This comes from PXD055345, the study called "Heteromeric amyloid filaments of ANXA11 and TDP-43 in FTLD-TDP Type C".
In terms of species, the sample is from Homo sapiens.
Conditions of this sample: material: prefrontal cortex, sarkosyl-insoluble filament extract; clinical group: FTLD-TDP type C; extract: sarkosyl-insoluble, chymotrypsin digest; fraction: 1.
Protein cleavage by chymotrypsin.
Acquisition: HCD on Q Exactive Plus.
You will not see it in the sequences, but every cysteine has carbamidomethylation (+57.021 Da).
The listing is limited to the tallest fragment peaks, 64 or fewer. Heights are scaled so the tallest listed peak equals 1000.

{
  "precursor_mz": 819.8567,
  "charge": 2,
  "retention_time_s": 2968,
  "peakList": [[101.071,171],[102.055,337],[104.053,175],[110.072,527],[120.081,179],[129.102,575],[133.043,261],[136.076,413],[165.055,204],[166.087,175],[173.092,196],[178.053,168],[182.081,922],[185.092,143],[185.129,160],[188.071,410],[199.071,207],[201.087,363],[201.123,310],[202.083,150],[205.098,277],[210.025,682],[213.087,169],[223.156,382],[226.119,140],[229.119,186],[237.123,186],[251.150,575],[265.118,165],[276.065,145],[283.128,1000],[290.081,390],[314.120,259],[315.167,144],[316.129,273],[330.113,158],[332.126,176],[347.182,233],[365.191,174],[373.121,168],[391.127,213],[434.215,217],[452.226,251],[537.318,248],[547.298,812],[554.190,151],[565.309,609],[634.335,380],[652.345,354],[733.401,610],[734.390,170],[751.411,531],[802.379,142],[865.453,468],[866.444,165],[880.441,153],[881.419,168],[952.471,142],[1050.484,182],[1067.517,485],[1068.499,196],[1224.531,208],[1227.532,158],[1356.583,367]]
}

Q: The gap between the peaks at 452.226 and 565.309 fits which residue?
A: The match is leucine or isoleucine (L/I): gap 113.083, residue mass 113.084.

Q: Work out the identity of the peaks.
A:
y1 +Y: 182.081
y2 +T: 283.128
b2 +HI: 251.150
b3 +N: 365.191
b4 +S: 452.226
b5 +I: 565.309
b6 +S: 652.345
b7 +V: 751.411
b8 +N: 865.453
b10 +SD: 1067.517
b11 +C: 1227.532
b12 +E: 1356.583
y2-H2O: 265.118
y4-H2O: 554.190
b3-H2O: 347.182
b4-H2O: 434.215
b5-H2O: 547.298
b6-H2O: 634.335
b7-H2O: 733.401
b7-NH3: 734.390
b10-NH3: 1050.484
a2: 223.156
a5: 537.318
internal SI: 201.123
internal NS: 202.083
internal DC: 276.065
internal CE: 290.081
internal INS: 315.167
internal CET: 391.127
imm(E): 102.055
imm(H): 110.072
imm(C(cam)): 133.043
imm(Y): 136.076

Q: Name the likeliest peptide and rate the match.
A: HINSISVNSDCETY (almost certain, 99%)

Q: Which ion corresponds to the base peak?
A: The ion observed at m/z 283.128 is y2. It represents the last 2 residues (TY), charge 1+.

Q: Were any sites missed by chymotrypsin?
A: There are none.

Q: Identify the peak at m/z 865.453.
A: The ion b8 accounts for m/z 865.453: the first 8 residues (HINSISVN), charge 1+.

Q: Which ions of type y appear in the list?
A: y1 and y2.